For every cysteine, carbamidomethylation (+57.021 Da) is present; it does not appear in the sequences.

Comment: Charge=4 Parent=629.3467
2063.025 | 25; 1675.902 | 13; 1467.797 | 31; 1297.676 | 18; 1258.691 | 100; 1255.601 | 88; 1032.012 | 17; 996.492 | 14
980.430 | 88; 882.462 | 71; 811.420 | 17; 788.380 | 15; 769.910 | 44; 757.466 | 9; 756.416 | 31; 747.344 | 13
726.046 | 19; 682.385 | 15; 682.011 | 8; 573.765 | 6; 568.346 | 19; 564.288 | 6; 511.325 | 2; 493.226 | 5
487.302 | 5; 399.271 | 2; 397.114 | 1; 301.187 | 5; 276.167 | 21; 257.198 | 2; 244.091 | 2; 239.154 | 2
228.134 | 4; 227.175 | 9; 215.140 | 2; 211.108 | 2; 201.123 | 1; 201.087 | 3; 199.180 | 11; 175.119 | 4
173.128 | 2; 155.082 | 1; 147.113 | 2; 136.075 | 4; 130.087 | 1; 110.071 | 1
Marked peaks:
m/z 110.071: H immonium
m/z 175.119: y(1)
m/z 199.180: a(2)
m/z 227.175: b(2)
m/z 487.302: y(4)
m/z 769.910: y(14) 2+
m/z 1297.676: y(11)
m/z 1467.797: y(13)
m/z 1675.902: y(15)
Likeliest peptide: LLIIAEADHAAVPLAEREDLQAR
Posterior probability: 90%
Other contenders: none
Calculated monoisotopic mass: 2513.3602 Da; Backbone bonds with an ion: 7 of 22; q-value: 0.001; Protein: Splicing factor 3B subunit 3 (CHLRE_08g372800v5, A0A2K3DHC5); Position in protein: 790-812; Organism: Chlamydomonas reinhardtii

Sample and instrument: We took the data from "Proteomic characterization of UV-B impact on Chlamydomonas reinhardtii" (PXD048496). The sample comes from Chlamydomonas reinhardtii. Protein cleavage by trypsin. These spectra were measured on Q Exactive HF.